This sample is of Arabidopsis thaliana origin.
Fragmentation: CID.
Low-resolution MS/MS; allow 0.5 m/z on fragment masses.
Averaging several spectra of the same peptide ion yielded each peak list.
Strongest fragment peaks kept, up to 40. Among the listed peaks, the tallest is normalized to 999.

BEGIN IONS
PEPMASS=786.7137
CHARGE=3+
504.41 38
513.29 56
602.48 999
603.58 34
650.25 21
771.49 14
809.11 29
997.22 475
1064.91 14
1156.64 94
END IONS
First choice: (itraq8)-C(cam)YHIEPVPGEETQ(deam)FIAY 90%
Mods: an iTRAQ 8-plex tag on the N-terminus, carbamidomethylation on C1 and deamidation on Q13
Elemental formula: C101[13C]7H156N23[15N]O33S
Calculated mass: 2357.1193 Da
Intensity explained: 88%
Protein match: Ribulose bisphosphate carboxylase large chain (rbcL, O03042)
Residues: 84-100
Organism: Arabidopsis thaliana
Residues whose order the peaks leave open: C1-E5, P6-V7, P8-Q13, I15-Y17
Ion assignments: 513.29 -> y(4) | 504.41 -> b(5)++ | 602.48 -> b(7)++ | 997.22 -> b(14)++